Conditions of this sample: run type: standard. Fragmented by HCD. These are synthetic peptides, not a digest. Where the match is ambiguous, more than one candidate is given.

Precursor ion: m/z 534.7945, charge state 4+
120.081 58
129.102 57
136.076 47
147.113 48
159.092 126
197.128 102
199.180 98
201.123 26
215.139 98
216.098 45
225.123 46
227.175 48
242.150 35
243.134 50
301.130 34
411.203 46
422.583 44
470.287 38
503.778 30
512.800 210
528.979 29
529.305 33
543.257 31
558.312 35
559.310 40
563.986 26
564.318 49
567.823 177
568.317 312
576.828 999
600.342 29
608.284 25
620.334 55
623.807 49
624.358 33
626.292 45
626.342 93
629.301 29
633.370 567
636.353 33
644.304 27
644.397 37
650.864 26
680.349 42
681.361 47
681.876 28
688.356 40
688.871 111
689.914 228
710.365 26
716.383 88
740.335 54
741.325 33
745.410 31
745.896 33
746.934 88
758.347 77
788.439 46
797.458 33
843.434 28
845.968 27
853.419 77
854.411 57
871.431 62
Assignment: ELWNTNLLQTQELRHLK [99%]
Mods: none
Calculated monoisotopic mass: 2135.1487 Da
Mass error: +0.1 ppm
Measured neutral mass: 2135.149 Da
Fragment assignments: {"147.113": "y1", "512.800": "y8 2+", "576.828": "y9 2+", "633.370": "y10 2+", "422.583": "y10 3+", "689.914": "y11 2+", "746.934": "y12 2+", "797.458": "y13 2+", "243.134": "b2", "543.257": "b4", "644.304": "b5", "758.347": "b6", "871.431": "b7", "129.102": "y1-H2O", "567.823": "y9-H2O 2+", "568.317": "y9-NH3 2+", "624.358": "y10-H2O 2+", "845.968": "y14-NH3 2+", "225.123": "b2-H2O", "411.203": "b3-H2O", "626.292": "b5-H2O", "740.335": "b6-H2O", "741.325": "b6-NH3", "853.419": "b7-H2O", "854.411": "b7-NH3", "215.139": "a2", "843.434": "a7", "199.180": "int. LL-CO", "216.098": "int. NT", "227.175": "int. LL", "242.150": "int. LQ", "301.130": "int. WN", "159.092": "Imm-W"}